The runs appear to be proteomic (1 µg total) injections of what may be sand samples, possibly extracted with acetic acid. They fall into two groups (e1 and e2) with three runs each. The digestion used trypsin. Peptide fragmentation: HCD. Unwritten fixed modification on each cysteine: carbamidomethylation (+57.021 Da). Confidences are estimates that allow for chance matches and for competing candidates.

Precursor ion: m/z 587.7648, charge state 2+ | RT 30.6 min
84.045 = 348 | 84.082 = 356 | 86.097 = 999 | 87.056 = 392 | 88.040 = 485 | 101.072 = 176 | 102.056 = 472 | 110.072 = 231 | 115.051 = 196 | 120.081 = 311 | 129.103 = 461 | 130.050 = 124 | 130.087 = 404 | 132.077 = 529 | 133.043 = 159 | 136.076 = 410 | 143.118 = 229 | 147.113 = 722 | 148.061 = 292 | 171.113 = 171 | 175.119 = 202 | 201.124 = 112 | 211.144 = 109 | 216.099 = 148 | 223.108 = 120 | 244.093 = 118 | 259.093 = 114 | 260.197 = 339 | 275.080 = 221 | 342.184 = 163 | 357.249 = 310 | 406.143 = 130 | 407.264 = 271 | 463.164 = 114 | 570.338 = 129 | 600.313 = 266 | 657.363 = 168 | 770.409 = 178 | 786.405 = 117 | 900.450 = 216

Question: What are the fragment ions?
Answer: [(147.113, "y1"), (260.197, "y2"), (407.264, "y3"), (570.338, "y4"), (657.363, "y5"), (786.405, "y6"), (900.450, "y7"), (275.080, "b2"), (129.103, "y1-H2O"), (130.087, "y1-NH3"), (87.056, "a1"), (216.099, "int. NE-CO"), (244.093, "int. NE"), (84.045, "E-H2O immonium"), (84.082, "K-NH3 immonium"), (86.097, "L/I immonium"), (102.056, "E immonium"), (120.081, "F immonium"), (133.043, "C(cam) immonium"), (136.076, "Y immonium")]

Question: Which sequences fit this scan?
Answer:
1. NCNESYFLK - near certain, 99%